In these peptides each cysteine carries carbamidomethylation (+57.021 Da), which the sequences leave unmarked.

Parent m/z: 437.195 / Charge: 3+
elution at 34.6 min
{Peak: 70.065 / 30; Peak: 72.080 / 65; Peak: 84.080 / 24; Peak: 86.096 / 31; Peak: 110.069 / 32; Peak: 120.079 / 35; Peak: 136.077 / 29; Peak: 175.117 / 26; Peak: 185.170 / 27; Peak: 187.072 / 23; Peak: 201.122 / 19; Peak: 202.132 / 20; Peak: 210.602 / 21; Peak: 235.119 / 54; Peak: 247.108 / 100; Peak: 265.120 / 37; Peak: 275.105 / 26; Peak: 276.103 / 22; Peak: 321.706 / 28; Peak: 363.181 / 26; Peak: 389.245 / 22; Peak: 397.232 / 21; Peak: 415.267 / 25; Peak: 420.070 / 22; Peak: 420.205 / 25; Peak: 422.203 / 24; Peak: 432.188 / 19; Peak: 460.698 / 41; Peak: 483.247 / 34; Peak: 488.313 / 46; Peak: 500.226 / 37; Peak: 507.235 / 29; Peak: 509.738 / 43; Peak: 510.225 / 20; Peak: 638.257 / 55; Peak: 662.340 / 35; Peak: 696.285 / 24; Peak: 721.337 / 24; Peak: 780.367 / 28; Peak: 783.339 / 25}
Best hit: EYPHEFSGGMR, 0.99
Formula: C57H80N16O18S; Monoisotopic mass: 1308.5557 Da; Bond coverage: 6 of 10; Neutral mass: 1308.563 Da; Residues the ladder does not order: E1-P3, E5-F6, G9-M10
Matched peaks: 175.117 [y1]; 363.181 [y3]; 420.205 [y4]; 210.602 [y4++]; 507.235 [y5]; 783.339 [y7]; 460.698 [y8++]; 500.226 [y9-H2O++]; 275.105 [b2-H2O]; 638.257 [b5-H2O]; 265.120 [a2]; 70.065 [imm P]; 110.069 [imm H]; 120.079 [imm F]; 136.077 [imm Y]

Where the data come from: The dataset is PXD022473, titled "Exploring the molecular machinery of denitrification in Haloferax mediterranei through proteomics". Taxonomy: Haloferax mediterranei ATCC 33500. Sample details: strain: R-4 (ATCC 33500); material: membrane fraction (detergent micelles); genotype: wild type; treatment: anaerobic with 50 mM nitrate (denitrifying); time: 6 days anaerobic incubation; medium: 20% salt water with 0.5% yeast extract; extract: Triton X-100 solubilised membrane proteins; method: reversed-phase peptide LC, positive ESI QTOF, Auto MS/MS. Digestion enzyme: trypsin. The data were collected using CID fragmentation.